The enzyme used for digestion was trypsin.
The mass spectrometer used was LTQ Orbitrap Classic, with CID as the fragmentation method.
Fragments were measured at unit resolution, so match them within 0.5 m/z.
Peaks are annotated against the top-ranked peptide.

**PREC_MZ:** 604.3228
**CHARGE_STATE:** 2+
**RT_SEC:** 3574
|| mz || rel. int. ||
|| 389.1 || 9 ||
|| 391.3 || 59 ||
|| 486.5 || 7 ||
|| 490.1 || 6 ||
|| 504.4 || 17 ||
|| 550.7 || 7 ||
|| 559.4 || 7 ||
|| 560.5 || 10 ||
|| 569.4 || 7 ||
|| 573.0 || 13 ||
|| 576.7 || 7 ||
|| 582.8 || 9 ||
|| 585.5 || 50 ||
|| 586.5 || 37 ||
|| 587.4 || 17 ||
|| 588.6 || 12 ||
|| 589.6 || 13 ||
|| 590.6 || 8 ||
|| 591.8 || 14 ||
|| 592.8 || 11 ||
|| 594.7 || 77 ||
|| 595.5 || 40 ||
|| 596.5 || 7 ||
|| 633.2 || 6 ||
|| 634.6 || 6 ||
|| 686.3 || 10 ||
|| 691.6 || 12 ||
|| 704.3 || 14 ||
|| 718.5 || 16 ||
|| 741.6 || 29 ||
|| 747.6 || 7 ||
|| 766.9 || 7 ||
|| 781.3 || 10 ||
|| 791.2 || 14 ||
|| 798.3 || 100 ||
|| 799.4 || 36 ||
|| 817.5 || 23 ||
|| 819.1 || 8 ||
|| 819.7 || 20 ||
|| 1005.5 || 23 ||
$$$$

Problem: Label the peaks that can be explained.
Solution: [(391.3, "y3"), (504.4, "y4"), (718.5, "y6"), (1005.5, "y9"), (389.1, "b4"), (490.1, "b5"), (704.3, "b7"), (817.5, "b8"), (486.5, "y4-H2O"), (686.3, "b7-H2O")]

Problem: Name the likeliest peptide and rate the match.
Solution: {"AMGETITIPFK": "firm, 99%"}

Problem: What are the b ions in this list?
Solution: b4, b5, b7 and b8.

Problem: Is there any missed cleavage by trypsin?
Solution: The peptide contains none.